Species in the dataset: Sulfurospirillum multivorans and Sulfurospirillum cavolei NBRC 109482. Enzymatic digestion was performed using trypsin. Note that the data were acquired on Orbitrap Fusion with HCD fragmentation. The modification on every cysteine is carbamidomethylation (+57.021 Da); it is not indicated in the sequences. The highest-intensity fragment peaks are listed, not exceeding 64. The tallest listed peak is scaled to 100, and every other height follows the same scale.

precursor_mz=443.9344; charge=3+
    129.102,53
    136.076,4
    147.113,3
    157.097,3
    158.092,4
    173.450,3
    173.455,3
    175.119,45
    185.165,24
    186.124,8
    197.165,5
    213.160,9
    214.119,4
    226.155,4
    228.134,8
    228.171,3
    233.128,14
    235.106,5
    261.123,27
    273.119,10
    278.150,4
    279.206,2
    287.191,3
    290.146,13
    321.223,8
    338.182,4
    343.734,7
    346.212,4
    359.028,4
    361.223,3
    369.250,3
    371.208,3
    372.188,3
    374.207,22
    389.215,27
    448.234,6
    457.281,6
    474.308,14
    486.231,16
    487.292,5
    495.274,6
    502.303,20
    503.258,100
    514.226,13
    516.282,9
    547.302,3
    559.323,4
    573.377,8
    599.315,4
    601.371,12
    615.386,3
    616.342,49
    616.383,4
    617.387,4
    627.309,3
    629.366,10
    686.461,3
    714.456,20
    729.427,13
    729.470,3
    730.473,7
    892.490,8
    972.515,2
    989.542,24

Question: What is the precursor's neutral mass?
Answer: 1328.781 Da, found by subtracting 1.00728 from the m/z and multiplying the difference by 3.

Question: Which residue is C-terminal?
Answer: R = arginine.

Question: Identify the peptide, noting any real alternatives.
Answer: IVKPYIINVDR
Estimated confidence: almost certain
Other contenders: nothing close

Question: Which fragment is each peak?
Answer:
| m/z | ion |
|---|---|
| 503.258 | y4+ |
| 616.342 | y5+ |
| 175.119 | y1+ |
| 389.215 | y3+ |
| 261.123 | internal PY |
| 185.165 | a2+ |
| 989.542 | y8+ |
| 374.207 | internal PYI |
| 502.303 | internal KPYI |
| 714.456 | b6+ |
| 486.231 | y4-NH3+ |
| 233.128 | internal PY-CO |
| 729.427 | y6+ |
| 290.146 | y2+ |
| 601.371 | b5+ |
| 273.119 | y2-NH3+ |
| 213.160 | b2+ |
| 892.490 | y7+ |
| 186.124 | internal NV-CO |
| 228.134 | internal IN |
| 573.377 | a5+ |
| 495.274 | y8++ |
| 487.292 | internal PYII |
| 158.092 | y1-NH3+ |
| 559.323 | y9++ |
| 226.155 | internal KP |
| 214.119 | internal NV |
| 599.315 | y5-NH3+ |
| 136.076 | Y immonium |
| 228.171 | internal VK |
| 371.208 | y3-H2O+ |
| 686.461 | a6+ |
| 372.188 | y3-NH3+ |
| 972.515 | y8-NH3+ |

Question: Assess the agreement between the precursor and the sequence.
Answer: m/z calculated: 443.9345. Resulting error: -0.2 ppm.

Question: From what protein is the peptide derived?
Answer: Large ribosomal subunit protein uL15 (rplO, A0AA86AQG8, Sulfurospirillum multivorans), residues 70 to 80.

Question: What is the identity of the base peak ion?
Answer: mz=503.258; ion=y4+; description=the last 4 residues (NVDR), charge 1+

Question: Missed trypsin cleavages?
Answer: There are none.